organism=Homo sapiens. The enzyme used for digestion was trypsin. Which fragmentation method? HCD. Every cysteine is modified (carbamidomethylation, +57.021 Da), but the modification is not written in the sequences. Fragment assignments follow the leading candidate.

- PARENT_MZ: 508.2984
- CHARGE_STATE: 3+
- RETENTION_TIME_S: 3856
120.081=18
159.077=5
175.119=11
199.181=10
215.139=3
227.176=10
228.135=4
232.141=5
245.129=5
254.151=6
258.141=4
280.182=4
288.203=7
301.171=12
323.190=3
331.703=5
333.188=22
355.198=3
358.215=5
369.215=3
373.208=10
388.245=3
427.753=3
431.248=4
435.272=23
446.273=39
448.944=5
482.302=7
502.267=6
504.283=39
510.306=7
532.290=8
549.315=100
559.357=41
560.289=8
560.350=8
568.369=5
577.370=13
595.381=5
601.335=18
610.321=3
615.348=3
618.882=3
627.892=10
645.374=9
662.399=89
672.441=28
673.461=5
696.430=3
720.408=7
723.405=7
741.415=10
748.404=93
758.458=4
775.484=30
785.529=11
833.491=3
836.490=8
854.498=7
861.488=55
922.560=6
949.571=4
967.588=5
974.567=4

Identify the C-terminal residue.
R (arginine).

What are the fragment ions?
175.119 = y1 +R; 288.203 = y2 +L; 435.272 = y3 +F; 549.315 = y4 +N; 662.399 = y5 +L; 331.703 = y5²⁺; 775.484 = y6 +L; 388.245 = y6²⁺; 922.560 = y7 +F; 510.306 = y8²⁺ +P; 504.283 = b4; 601.335 = b5 +P; 301.171 = b5²⁺; 748.404 = b6 +F; 861.488 = b7 +L; 431.248 = b7²⁺; 974.567 = b8 +L; 532.290 = y4-NH3; 645.374 = y5-NH3; 323.190 = y5-NH3²⁺; 758.458 = y6-NH3; 720.408 = a6; 833.491 = a7; 199.181 = internal-LL-CO; 227.176 = internal-LL; 228.135 = internal-LN; 245.129 = internal-PF; 358.215 = internal-PFL; 120.081 = immonium F

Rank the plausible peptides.
KEFVPFLLNFLR 0.99

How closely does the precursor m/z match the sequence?
Since the calculated m/z is 508.2975, the error works out to +1.7 ppm.